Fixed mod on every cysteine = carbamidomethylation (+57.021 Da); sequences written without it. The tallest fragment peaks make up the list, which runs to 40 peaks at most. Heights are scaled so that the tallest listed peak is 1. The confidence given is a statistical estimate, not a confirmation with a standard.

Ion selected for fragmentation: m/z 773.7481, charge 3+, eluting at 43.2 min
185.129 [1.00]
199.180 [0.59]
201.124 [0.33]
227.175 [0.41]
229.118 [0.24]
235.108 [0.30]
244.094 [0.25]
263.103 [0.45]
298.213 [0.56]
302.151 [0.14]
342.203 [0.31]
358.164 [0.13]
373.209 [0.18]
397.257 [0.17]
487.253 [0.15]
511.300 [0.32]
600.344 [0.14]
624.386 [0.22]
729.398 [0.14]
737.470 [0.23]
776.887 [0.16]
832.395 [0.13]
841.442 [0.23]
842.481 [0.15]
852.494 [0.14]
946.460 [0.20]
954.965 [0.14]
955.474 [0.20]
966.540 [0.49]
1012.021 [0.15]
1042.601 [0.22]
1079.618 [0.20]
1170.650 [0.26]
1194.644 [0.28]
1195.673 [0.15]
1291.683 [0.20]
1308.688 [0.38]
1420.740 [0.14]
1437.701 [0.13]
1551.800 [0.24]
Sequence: ALIIDLENENDINDLINHLK
Match confidence: secure
Alternative assignments: nothing close
Modified residues: none
Elemental formula: C101H167N27O35
Cleavages seen: 13 of 19
Residues the ladder does not order: A1-L2, D5-E7, N8-E9, H18-K20
Interpreted peaks: 185.129: b2; 199.180: int(LI-CO); 201.124: int(ID-CO); 227.175: int(LI); 229.118: int(ID); 244.094: int(EN); 298.213: b3; 342.203: int(IID); 358.164: int(DLE); 397.257: y3; 511.300: y4; 624.386: y5; 737.470: y6; 832.395: y14-NH3²⁺; 852.494: y7; 946.460: y16-NH3²⁺; 954.965: y16²⁺; 955.474: y16²⁺+i; 966.540: y8; 1079.618: y9; 1194.644: y10; 1291.683: y11-NH3; 1308.688: y11; 1551.800: y13

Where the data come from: The study characterises S-adenosylmethionine synthetase (PfSAMS) of Plasmodium falciparum with a conditional knockdown and proximity-dependent biotin identification (BioID). Parasite lines expressing PfSAMS fused to GFP-BirA were biotin-labelled, and biotinylated proteins from schizonts or gametocytes were enriched on streptavidin and compared with controls to define the PfSAMS interaction network. Conditions of this sample: organism: Plasmodium falciparum; strain: NF54; extract: streptavidin pull-down of biotinylated proteins; method: nanoLC-MS/MS Orbitrap Exploris 480 DDA positive mode. Enzymatic digestion was performed using trypsin. The experiment used HCD for fragmentation.